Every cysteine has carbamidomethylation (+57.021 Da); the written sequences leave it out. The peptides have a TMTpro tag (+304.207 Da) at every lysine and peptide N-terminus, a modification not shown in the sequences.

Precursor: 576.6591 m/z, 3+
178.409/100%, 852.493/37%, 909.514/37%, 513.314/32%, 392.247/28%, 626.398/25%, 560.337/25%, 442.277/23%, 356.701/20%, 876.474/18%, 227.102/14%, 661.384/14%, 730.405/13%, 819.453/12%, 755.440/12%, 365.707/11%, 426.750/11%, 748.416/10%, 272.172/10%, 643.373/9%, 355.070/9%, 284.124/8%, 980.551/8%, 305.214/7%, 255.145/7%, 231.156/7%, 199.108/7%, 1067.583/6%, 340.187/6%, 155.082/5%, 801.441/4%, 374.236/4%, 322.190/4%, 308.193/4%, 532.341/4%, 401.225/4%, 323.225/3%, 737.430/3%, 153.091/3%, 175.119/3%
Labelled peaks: 155.082: int GP, 175.119: y1, 199.108: int PE-CO, 227.102: int PE, 255.145: y2-NH3, 272.172: y2, 284.124: int GPE, 305.214: cleaved tag, 340.187: int PEL, 392.247: b1, 426.750: y8^2, 442.277: y4, 513.314: y5, 532.341: a3, 560.337: b3, 626.398: y6, 643.373: b4-H2O, 661.384: b4, 730.405: b5-H2O, 737.430: y7-H2O, 748.416: b5, 755.440: y7, 801.441: b6-H2O, 819.453: b6, 852.493: y8, 876.474: b7, 909.514: y9, 980.551: y10, 1067.583: y11
Sequences that fit:
1. SPATSAGPELAGLPR, 99%
Modifications: only the fixed ones
Formula: C69[13C]7H127N19[15N]2O24
Calculated monoisotopic mass: 1726.9538 Da
Cleavages seen: 12 of 14
Protein match: RNA-binding protein MEX3A (MEX3A, A1L020)
Taxon: Homo sapiens
Order taken from the database: P2-A3, G12-L13

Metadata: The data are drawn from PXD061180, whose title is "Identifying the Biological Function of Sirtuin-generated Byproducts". The sample derives from Homo sapiens. The sample: strain: HCT116; material: cell lysate; extract: soluble fraction after 48-58 °C heat gradient; multiplexed treatments: water control, O-acetyl-ADP-ribose, ADP-ribose, nicotinamide, NAD, AMP (1 mM each). The digestion used trypsin. Instrument: Orbitrap Fusion Lumos, HCD.